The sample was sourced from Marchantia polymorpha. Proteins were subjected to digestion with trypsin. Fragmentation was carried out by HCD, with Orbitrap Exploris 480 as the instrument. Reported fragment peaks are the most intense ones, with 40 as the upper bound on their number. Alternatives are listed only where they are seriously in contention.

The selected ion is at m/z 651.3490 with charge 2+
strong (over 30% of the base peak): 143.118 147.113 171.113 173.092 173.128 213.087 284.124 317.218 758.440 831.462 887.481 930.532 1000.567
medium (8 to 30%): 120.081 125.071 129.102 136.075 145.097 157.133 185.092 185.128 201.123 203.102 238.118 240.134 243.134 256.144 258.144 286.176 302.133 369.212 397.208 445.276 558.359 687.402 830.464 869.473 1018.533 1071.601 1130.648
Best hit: ETALEAELQGLK
Estimated probability: 0.99
Theoretical neutral mass: 1300.6874 Da
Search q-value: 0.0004
Measured neutral mass: 1300.683 Da
Residues the ladder does not order: E1-T2, G10-L11
Assignments:
887.481 → y8
758.440 → y7
213.087 → b2-H2O
284.124 → b3-H2O
143.118 → internal-GL-CO
1000.567 → y9
173.092 → internal-TA
171.113 → internal-GL
147.113 → y1
317.218 → y3
129.102 → y1-H2O
1071.601 → y10
157.133 → internal-AL-CO
687.402 → y6
558.359 → y5
145.097 → internal-TA-CO
203.102 → a2
445.276 → y4
869.473 → y8-H2O
185.128 → internal-AL
302.133 → b3
286.176 → internal-TAL
397.208 → b4-H2O
243.134 → internal-LE